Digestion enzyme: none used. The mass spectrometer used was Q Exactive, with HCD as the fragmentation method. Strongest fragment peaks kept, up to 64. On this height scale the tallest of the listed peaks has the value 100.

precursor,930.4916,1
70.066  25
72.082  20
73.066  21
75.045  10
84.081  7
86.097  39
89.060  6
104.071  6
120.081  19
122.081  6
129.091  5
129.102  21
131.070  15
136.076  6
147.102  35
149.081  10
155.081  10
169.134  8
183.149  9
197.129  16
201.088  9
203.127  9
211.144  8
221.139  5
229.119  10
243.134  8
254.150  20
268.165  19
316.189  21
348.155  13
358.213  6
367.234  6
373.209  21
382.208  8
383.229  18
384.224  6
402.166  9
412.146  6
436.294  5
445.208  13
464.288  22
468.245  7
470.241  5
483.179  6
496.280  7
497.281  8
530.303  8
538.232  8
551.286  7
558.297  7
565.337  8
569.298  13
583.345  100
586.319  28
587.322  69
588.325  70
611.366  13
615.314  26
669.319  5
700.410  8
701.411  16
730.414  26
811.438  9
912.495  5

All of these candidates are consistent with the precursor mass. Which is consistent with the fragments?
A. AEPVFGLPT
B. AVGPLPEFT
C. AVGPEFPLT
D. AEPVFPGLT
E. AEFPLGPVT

E = AEFPLGPVT. Compare the matched b and y ions: 3 for A, 1 for B, 1 for C, 3 for D and 10 for E.

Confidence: 99%
Assigned peaks:
- 583.345: y6
- 587.322: a6
- 86.097: L/I immonium
- 615.314: b6
- 730.414: y7
- 70.066: P immonium
- 464.288: int. PLGPV
- 316.189: y3
- 373.209: y4
- 254.150: int. GPV
- 72.082: V immonium
- 120.081: F immonium
- 268.165: int. PLG
- 445.208: b4
- 348.155: b3
- 811.438: b8
- 201.088: b2
- 565.337: y6-H2O
- 558.297: b5
- 358.213: int. FPL
- 367.234: int. LGPV
- 912.495: prec-H2O